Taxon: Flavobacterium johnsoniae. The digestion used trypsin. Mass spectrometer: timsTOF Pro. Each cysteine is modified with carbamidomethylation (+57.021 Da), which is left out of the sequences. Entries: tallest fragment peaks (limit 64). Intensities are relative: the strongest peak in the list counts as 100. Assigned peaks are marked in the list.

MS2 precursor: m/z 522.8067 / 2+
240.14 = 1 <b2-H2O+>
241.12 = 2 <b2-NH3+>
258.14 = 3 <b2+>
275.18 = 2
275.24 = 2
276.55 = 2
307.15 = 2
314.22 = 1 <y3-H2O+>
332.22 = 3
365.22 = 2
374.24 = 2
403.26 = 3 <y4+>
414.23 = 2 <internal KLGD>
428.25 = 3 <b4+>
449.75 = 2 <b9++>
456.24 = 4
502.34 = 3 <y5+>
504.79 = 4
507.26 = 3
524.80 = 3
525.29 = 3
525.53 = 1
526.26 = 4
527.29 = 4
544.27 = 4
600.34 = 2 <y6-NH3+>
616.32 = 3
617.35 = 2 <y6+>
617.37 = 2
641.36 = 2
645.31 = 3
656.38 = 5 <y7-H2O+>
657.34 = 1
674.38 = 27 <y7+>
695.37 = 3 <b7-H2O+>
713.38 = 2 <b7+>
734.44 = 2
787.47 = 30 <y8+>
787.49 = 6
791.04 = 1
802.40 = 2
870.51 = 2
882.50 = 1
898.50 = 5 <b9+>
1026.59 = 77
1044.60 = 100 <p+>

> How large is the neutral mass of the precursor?
It comes to 1043.599 Da, via (m/z − 1.00728) × 2.

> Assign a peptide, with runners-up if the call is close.
EKLGDVAGKK
How sure: almost certain

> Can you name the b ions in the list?
b2, b4, b7 and b9.